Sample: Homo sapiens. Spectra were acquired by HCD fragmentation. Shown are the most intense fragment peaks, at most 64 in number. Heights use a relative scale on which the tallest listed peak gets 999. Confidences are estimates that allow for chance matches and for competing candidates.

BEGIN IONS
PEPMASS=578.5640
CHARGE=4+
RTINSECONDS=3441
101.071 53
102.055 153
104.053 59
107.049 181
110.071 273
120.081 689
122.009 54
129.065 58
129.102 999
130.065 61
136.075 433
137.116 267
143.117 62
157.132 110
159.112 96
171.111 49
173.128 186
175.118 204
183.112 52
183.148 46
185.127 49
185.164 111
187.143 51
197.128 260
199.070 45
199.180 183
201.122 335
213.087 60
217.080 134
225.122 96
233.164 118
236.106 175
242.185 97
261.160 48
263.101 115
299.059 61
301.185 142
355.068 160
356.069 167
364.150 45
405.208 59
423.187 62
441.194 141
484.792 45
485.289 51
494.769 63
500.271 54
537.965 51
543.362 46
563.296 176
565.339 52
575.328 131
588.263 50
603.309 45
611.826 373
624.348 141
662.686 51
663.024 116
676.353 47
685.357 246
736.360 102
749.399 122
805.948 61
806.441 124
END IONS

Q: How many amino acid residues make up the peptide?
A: Length: 19 residues.

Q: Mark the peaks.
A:
Imm-Q	101.071
Imm-H	110.071
Imm-F	120.081
Imm-Y	136.075
y1+	175.118
a2+	197.128
internal TD-H2O	199.070
internal TD	217.080
b2+	225.122
internal FI-CO	233.164
internal LK	242.185
internal FI	261.160
internal DF	263.101
internal TDF	364.150
b4-H2O+	423.187
b4+	441.194
y8++	494.769
y9++	563.296
y4+	565.339
y14+++	575.328
b5+	588.263
y10-NH3++	603.309
y10++	611.826
y15+++	624.348
y16+++	662.686
y16+++ isotope	663.024
y11-H2O++	676.353
y11++	685.357
y12++	749.399
y13++	805.948

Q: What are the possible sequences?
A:
1. [-17.0265]-QLTDFILKFPHSAHQKYVR, probability 99%